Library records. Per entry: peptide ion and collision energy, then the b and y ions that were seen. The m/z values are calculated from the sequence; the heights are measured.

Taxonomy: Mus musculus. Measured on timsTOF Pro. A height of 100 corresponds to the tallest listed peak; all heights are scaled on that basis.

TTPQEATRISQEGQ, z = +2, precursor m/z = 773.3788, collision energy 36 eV
333.140 46 y3
428.214 40 b4
548.231 75 y5
557.257 28 b5
661.315 100 y6
729.341 40 b7
817.416 21 y7
885.442 10 b8
989.501 37 y9
998.527 20 b9
1085.559 41 b10

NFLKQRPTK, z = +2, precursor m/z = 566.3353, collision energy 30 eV
375.203 61 b3
501.314 49 y4
629.373 100 y5
757.468 48 y6
787.457 48 b6
870.552 32 y7
985.558 26 b8

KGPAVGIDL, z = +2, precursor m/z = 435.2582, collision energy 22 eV
354.214 19 b4
417.234 15 y4
453.282 36 b5
510.303 44 b6
516.303 18 y5
587.340 15 y6
623.388 100 b7
684.393 18 y7
738.414 75 b8

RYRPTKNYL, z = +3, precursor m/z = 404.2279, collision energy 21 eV
295.165 22 y2
320.172 7 b2
337.690 39 b5²⁺
368.205 61 y6²⁺
401.738 32 b6²⁺
409.208 19 y3
458.759 43 b7²⁺
476.273 25 b3
540.291 100 b8²⁺
638.351 24 y5
735.404 15 y6

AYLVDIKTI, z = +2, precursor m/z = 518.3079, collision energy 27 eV
348.192 47 b3
361.245 33 y3
447.260 30 b4
474.329 17 y4
589.356 100 y5
675.371 37 b6
688.424 94 y6
801.508 94 y7
803.466 13 b7
904.514 21 b8
964.571 24 y8

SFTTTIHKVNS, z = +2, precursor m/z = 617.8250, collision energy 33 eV
336.155 67 b3
447.256 100 y4
584.315 43 y5
697.399 67 y6
788.394 35 b7
798.447 48 y7
899.495 72 y8
1000.542 11 y9
1015.557 14 b9

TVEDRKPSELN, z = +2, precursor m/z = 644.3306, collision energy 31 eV
330.166 46 b3
375.187 65 y3
445.193 88 b4
559.272 94 y5
601.294 62 b5
687.367 44 y6
729.389 100 b6
826.442 58 b7
843.468 54 y7
913.474 24 b8
1042.516 46 b9
1087.538 54 y9

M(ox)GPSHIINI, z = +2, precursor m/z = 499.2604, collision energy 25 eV
302.117 11 b3
359.229 14 y3
472.313 8 y4
526.208 47 b5
609.372 17 y5
639.292 79 b6
696.404 5 y6
752.376 100 b7
793.457 30 y7
850.478 35 y8
866.419 43 b8

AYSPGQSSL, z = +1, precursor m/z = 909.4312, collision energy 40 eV
322.140 68 b3
588.299 82 y6
604.273 64 b6
675.331 100 y7
691.305 62 b7
778.337 29 b8
838.394 36 y8

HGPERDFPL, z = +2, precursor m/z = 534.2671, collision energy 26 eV
376.223 18 y3
647.351 50 y5
692.311 44 b6
776.394 29 y6
839.379 37 b7
873.446 50 y7
930.468 100 y8

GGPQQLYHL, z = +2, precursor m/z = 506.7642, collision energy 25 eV
340.162 45 b4
432.224 83 y3
468.220 31 b5
545.308 80 y4
581.304 50 b6
673.367 100 y5
744.367 24 b7
801.425 66 y6
881.426 28 b8
898.478 23 y7
955.500 25 y8

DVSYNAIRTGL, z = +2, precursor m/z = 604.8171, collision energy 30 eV
302.135 25 b3
446.272 29 y4
559.356 40 y5
579.241 39 b5
630.393 71 y6
650.278 28 b6
744.436 100 y7
763.362 8 b7
907.500 47 y8
919.463 15 b8
994.532 93 y9
1020.511 9 b9